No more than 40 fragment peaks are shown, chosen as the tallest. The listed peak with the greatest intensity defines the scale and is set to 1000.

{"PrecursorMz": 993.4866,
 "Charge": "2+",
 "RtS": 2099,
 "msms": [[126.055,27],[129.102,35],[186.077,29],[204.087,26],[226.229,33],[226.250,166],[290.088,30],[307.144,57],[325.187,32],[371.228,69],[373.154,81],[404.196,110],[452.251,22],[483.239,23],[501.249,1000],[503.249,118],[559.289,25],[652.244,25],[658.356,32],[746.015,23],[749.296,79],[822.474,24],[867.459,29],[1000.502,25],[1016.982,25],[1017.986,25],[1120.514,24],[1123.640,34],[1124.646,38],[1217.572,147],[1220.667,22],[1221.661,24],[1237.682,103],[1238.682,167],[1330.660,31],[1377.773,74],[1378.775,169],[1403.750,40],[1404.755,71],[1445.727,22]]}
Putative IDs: {"KLEPSGPISTINPC[Trioxidation]PPC[Carbamidomethyl]K": "40%"}
Precursor neutral mass: 1984.959 Da
Marked peaks: y1-H2O+ 129.102 | y2+ 307.144 | internal INP 325.187 | b3+ 371.228 | y3+ 404.196 | internal PSGPI 452.251 | y4-H2O+ 483.239 | y4+ 501.249 | y5+ 652.244 | y6+ 749.296 | b8+ 822.474 | b11+ 1123.640 | b11+ M+1 1124.646 | b12+ 1237.682

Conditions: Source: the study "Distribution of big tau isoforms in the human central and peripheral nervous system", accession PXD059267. organism=Homo sapiens. The sample: material: spinal cord. Proteins were digested with trypsin. Instrument used: Orbitrap Exploris 480. Fragmentation used: HCD.